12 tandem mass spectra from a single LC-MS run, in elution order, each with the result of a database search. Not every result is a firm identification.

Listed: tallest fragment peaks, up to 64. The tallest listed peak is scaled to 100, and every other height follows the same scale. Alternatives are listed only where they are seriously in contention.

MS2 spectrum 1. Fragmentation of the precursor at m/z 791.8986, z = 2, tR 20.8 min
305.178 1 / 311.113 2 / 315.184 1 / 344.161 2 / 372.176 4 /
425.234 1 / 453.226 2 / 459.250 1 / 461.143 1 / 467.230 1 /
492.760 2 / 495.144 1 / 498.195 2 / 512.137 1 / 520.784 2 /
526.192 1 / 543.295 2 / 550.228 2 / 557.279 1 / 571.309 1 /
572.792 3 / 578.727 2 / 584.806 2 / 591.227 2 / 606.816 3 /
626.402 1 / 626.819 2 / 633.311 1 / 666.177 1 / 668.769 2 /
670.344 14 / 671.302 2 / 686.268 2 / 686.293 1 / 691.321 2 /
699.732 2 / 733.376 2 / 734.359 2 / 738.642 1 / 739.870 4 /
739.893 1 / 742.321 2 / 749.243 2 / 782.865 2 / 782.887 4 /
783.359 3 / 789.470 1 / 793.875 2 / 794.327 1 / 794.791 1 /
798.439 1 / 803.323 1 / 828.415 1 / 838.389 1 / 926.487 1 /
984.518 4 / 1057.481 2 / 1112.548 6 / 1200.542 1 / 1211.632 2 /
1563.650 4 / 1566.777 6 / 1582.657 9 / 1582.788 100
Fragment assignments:
mz,ion
459.25,y3
670.34,y5
798.44,y6
926.49,y7
1112.55,y9
1211.63,y10
372.18,b3
453.23,b4-H2O
782.89,prec-H2O++
First choice: EEIVEGQKPNFHR (confidence 0.90)
Molecular formula: C69H107N21O22

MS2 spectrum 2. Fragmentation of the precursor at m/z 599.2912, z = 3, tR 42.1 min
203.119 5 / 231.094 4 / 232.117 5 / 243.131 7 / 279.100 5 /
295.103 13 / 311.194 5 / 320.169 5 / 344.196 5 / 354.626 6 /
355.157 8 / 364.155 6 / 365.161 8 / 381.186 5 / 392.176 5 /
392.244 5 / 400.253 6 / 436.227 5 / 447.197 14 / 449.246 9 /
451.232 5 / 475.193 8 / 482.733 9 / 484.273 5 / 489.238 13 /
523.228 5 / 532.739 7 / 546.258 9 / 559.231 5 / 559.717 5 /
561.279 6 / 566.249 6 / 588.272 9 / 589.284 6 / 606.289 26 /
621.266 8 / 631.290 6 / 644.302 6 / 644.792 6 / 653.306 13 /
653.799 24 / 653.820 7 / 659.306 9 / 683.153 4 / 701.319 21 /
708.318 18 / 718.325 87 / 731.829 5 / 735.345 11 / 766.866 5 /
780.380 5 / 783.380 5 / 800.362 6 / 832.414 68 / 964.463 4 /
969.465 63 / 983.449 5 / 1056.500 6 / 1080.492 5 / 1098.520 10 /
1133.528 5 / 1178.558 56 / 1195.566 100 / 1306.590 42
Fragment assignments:
mz,ion
489.24,y5
832.41,y8
969.47,y9
1098.52,y10
1195.57,y11
783.38,y14++
344.20,b3
964.46,b8
482.73,b8++
701.32,y7-H2O
1080.49,y10-H2O
1178.56,y11-NH3
589.28,y11-H2O++
1306.59,y12-NH3
653.31,y12-H2O++
653.80,y12-NH3++
718.33,y13-NH3++
203.12,a2
606.29,int PEHLE
First choice: MVLEQPEHLETAADGR (confidence 0.90)
Molecular formula: C75H122N22O27S

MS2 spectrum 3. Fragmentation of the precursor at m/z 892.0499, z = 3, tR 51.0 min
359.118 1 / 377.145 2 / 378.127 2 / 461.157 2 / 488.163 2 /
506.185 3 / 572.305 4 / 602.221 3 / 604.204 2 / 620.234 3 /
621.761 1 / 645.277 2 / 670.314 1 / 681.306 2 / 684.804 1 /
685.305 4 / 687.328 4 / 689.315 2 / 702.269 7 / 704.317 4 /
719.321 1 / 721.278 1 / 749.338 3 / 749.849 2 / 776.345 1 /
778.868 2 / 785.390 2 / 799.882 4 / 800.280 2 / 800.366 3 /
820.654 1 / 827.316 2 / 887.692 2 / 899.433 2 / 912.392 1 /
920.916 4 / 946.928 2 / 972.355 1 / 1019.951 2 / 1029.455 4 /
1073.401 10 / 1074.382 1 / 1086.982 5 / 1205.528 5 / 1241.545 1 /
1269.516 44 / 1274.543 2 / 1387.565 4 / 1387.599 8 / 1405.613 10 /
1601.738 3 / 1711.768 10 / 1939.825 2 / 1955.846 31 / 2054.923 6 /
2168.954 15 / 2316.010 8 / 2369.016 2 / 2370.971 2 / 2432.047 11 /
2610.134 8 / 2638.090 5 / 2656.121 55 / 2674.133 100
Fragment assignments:
mz,ion
972.36,y7
1073.40,y8
1269.52,y10
684.80,y11++
1711.77,y14
920.92,y15++
1955.85,y16
2054.92,y17
2168.95,y18
2316.01,y19
359.12,b3
506.19,b4
620.23,b5
1405.61,b12
1601.74,b14
2370.97,b20
1205.53,y10-CH4SO
912.39,y15-NH3++
602.22,b5-H2O
702.27,b6-NH3
645.28,b11-NH3++
1387.60,b12-H2O
2674.13,prec
377.15,int DFN
378.13,int DDF
First choice: QDDFNVDENTKVPVTM(ox)M(ox)NMEER (confidence 0.40); alternatively QDDFNVDENTKVPVTM(ox)MNM(ox)EER (confidence 0.30); alternatively QDDFNVDENTKVPVTMM(ox)NM(ox)EER (confidence 0.30)

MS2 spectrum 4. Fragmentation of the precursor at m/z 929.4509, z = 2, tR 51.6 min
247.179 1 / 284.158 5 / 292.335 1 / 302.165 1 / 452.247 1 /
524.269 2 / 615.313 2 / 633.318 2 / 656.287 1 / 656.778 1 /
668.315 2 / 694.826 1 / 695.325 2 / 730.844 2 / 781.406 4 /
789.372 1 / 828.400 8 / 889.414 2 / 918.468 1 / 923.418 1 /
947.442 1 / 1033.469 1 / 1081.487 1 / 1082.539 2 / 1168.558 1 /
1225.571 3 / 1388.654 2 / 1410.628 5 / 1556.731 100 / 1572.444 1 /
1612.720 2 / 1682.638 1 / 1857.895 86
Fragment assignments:
mz,ion
524.27,y4
668.32,y6
781.41,y7
918.47,y8
1168.56,y10
1225.57,y11
1388.65,y12
694.83,y12++
1556.73,y14
828.40,y15++
302.17,b3
633.32,b6
1612.72,b15
284.16,b3-H2O
452.25,b5-H2O
615.31,b6-H2O
1857.90,prec
695.33,y12++ isotope
First choice: TTVPAYGSYHLGSYDVK (confidence 0.99)
Molecular formula: C85H124N20O27

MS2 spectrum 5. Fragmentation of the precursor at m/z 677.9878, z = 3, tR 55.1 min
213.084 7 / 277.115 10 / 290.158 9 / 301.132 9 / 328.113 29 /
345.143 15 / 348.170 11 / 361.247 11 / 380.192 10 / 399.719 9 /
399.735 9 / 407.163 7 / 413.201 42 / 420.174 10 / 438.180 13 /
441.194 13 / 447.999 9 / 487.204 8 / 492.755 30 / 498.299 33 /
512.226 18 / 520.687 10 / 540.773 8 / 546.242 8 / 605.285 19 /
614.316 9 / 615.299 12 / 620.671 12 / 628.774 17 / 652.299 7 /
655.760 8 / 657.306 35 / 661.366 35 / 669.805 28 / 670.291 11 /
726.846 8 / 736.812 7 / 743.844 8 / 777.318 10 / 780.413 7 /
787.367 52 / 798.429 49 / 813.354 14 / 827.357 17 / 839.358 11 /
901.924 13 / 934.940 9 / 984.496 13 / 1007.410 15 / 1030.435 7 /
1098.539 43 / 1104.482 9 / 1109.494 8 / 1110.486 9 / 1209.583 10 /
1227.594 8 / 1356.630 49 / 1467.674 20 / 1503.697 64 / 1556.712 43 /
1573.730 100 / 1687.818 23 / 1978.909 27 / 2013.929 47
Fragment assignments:
mz,ion
361.25,y3
498.30,y4
661.37,y5
798.43,y6
399.72,y6++
984.50,y7
492.76,y7++
1098.54,y8
1227.59,y9
1356.63,y10
1503.70,y11
1687.82,y13
901.92,y14++
345.14,b3
780.41,y6-H2O
540.77,y8-H2O++
1209.58,y9-H2O
605.29,y9-H2O++
669.81,y10-H2O++
743.84,y11-NH3++
1556.71,y12-H2O
213.08,b2-NH3
328.11,b3-NH3
441.19,b4-NH3
512.23,b5-NH3
787.37,b7-H2O
1030.44,b9-H2O
827.36,b13-H2O++
277.12,int FE
301.13,int NW
487.20,int WHY
First choice: QTDLAFEENWHYHLTK (confidence 0.99)
Molecular formula: C93H130N24O28

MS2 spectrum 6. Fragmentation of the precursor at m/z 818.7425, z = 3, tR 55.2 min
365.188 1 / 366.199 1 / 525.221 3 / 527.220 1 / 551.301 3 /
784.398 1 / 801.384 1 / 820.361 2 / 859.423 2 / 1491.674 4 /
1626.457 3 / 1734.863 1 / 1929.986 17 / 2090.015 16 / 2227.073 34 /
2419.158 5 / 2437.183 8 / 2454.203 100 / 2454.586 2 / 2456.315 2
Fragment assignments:
mz,ion
551.30,y5
1929.99,y17
2090.02,y18
2227.07,y19
365.19,b3
525.22,b4
1491.67,b12
859.42,b14++
2454.20,prec
First choice: NIHC(cam)PVEC(cam)LRPDLLADAHAPR (confidence 0.90)
Molecular formula: C104H168N34O31S2

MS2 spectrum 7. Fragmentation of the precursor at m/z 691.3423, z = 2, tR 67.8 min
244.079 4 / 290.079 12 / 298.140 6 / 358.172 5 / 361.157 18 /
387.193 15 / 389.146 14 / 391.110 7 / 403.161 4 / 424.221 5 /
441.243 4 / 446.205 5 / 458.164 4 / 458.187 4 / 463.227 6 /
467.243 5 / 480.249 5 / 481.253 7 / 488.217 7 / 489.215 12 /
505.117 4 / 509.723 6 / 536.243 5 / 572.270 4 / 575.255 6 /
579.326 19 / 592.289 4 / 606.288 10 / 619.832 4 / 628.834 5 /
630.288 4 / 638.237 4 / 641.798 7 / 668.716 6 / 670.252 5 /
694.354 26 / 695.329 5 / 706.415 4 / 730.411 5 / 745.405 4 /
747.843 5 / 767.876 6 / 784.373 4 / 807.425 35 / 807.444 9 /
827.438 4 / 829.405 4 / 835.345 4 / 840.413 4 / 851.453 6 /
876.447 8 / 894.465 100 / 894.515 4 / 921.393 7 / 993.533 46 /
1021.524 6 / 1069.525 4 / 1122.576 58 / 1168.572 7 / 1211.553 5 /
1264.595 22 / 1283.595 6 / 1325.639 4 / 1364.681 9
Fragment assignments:
mz,ion
480.25,y4
579.33,y5
694.35,y6
807.44,y7
894.47,y8
993.53,y9
1122.58,y10
641.80,y11++
389.15,b3
488.22,b4
575.26,b5
463.23,y4-NH3
876.45,y8-H2O
1264.60,y11-H2O
361.16,a3
290.08,int C(cam)E
First choice: VC(cam)EVSLDVFGTR (confidence 0.99)
Molecular formula: C59H96N16O20S

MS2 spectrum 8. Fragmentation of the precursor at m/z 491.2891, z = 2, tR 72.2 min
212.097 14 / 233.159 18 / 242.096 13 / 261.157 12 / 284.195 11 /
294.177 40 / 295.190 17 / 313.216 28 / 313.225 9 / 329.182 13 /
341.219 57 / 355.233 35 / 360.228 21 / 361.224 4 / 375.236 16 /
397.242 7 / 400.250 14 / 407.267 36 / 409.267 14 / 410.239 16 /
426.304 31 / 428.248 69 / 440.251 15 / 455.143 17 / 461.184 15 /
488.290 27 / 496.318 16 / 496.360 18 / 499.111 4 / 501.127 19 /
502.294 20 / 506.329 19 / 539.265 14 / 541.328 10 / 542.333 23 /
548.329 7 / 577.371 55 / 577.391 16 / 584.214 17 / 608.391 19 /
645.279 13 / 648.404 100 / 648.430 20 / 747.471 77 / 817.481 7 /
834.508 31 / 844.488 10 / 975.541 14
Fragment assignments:
mz,ion
294.18,y2
407.27,y3
506.33,y4
577.37,y5
648.40,y6
747.47,y7
834.51,y8
817.48,y8-NH3
284.20,int AVI
329.18,int SVAA
341.22,int VAAV
355.23,int AAVI
360.23,int VIF
First choice: FSVAAVIFK (confidence 0.99)
Molecular formula: C49H76N10O11

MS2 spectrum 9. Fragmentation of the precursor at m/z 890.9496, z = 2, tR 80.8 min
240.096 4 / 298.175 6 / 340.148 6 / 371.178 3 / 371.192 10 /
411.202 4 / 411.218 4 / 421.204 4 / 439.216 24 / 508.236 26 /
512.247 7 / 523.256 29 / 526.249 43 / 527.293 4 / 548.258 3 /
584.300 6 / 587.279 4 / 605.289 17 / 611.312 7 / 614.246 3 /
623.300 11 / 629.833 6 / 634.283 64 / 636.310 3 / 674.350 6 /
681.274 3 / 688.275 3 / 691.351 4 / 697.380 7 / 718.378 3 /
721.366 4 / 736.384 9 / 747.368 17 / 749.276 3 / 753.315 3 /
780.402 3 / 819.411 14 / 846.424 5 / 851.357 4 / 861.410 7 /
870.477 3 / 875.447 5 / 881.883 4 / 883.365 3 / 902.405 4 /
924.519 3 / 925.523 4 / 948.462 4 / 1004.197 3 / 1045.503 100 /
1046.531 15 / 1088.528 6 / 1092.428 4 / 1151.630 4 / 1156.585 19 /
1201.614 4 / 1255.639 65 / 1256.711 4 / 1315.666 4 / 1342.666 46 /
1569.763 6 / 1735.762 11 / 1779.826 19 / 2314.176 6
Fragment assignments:
mz,ion
548.26,y4
819.41,y7
948.46,y8
1045.50,y9
523.26,y9++
1255.64,y11
1342.67,y12
721.37,y13++
340.15,b3
439.22,b4
526.25,b5
623.30,b6
736.38,b7
421.20,b4-H2O
508.24,b5-H2O
605.29,b6-H2O
718.38,b7-H2O
411.22,a4
298.18,int SPL
First choice: (pyro)-QVEVSPLPEALSNC(cam)VR (confidence 0.99)
Molecular formula: C76H125N21O26S

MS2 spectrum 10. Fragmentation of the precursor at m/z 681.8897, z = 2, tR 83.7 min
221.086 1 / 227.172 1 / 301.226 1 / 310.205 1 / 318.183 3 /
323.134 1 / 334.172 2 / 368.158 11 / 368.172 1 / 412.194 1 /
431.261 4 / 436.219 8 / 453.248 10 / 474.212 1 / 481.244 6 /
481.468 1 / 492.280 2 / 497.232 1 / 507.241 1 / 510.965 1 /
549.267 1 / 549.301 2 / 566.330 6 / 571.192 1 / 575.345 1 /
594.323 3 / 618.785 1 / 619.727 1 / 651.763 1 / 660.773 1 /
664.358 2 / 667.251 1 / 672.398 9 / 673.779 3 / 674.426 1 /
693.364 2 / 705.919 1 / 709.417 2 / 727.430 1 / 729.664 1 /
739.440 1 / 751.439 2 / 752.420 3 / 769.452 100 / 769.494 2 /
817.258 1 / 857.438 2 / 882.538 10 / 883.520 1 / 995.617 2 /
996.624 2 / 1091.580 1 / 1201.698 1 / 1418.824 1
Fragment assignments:
mz,ion
575.35,y5
672.40,y6
769.45,y7
882.54,y8
995.62,y9
368.16,b3
481.24,b4
594.32,b5
751.44,y7-H2O
752.42,y7-NH3
453.25,a4
566.33,a5
227.17,int LL
431.26,int GFLL
996.62,y9 isotope
First choice: YGFLLPPSLISR (confidence 0.90)
Molecular formula: C66H103N15O16

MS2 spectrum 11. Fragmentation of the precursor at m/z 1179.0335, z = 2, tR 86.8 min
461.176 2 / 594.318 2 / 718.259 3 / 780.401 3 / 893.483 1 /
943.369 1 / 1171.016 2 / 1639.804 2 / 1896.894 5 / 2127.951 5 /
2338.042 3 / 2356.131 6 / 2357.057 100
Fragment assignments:
mz,ion
594.32,y5
780.40,y6
893.48,y7
1639.80,y14
1896.89,y16
2127.95,y18
461.18,b4
718.26,b6
943.37,b8
2357.06,prec
First choice: TQC(cam)APC(cam)PQGSFTELWNYIGK (confidence 0.90)
Molecular formula: C104H153N27O32S2

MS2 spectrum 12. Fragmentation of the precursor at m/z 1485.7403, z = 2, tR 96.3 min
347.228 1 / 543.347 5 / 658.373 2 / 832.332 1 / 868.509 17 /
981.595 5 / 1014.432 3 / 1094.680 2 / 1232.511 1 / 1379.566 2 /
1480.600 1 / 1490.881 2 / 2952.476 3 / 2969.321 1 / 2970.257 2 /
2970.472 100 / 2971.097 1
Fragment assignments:
mz,ion
347.23,y3
543.35,y5
658.37,y6
868.51,y8
981.60,y9
1094.68,y10
1490.88,y14
832.33,b8
1379.57,b13
1480.60,b14
1014.43,b10-H2O
1232.51,b12-H2O
2970.47,prec
First choice: DAETQTDASISMETPEGIILPLDPVSLK (confidence 0.90)
Molecular formula: C128H212N30O48S

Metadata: The protease used was trypsin. Acquired on timsTOF Pro.